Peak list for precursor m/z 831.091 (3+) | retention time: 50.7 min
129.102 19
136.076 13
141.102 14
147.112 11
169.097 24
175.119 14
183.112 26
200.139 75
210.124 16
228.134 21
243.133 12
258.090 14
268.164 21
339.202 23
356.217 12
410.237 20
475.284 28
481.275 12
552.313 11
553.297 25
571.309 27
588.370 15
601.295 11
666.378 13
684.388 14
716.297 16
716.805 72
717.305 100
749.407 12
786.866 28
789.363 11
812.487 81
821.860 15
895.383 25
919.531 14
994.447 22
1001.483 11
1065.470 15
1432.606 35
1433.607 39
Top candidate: APVAAAAAKPAPPANQAVTEDEVM[+15.9949]R
How sure: high
Molecular formula: C106H175N31O36S | Theoretical neutral mass: 2490.2537 Da | Intensity explained: 27% | Bond coverage: 10 of 24 | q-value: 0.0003 | Measured neutral mass: 2490.251 Da
What each peak is: 175.119 -> y1, 895.383 -> y7, 994.447 -> y8, 786.866 -> y14^2, 169.097 -> b2, 268.164 -> b3, 339.202 -> b4, 410.237 -> b5, 481.275 -> b6, 552.313 -> b7, 919.531 -> b11, 749.407 -> b17^2, 601.295 -> y5-CH4SO, 1001.483 -> y9-CH4SO, 141.102 -> a2

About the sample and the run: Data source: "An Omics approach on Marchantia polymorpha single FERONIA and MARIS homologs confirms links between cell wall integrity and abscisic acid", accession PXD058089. The analysed material came from Marchantia polymorpha. Recorded for this sample: run type: fraction series; material: thallus with rhizoids; pooled conditions: Tak-1, Tak-2, Mpfer-1, Mpmri-1; extract: strong cation exchange fractionation; fraction: SCX fraction 5. Protease used: trypsin. Fragmentation was carried out by HCD, with Q Exactive Plus as the instrument.